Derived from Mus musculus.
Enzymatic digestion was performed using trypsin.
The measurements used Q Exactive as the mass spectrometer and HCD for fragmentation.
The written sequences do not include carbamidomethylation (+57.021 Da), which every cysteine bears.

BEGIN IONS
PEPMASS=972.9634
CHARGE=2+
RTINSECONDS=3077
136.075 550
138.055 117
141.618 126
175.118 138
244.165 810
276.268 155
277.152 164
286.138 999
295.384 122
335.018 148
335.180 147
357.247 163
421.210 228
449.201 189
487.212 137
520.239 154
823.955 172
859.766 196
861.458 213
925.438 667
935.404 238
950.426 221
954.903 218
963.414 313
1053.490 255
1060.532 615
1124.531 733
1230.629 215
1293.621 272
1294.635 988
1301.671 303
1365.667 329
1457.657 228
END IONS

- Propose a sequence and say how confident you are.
  #1 GDLYMAGLAQGM(+15.99)YSNLPK (confidence 0.99)

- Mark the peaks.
  * 244.165 = y2 +PK
* 357.247 = y3 +L
* 925.438 = y8
* 1053.490 = y9 +Q
* 1124.531 = y10 +A
* 1294.635 = y12 +GL
* 1365.667 = y13 +A
* 286.138 = b3 +GDL
* 449.201 = b4 +Y
* 1060.532 = y10-CH4SO
* 1301.671 = y13-CH4SO
* 277.152 = LY internal
* 136.075 = imm Y

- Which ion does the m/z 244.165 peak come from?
  The ion y2 gives the peak at m/z 244.165; it corresponds to the last 2 residues (PK), charge 1+.

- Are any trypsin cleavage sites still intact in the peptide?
  None.

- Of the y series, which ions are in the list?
  y2, y3, y8, y9, y10, y12 and y13.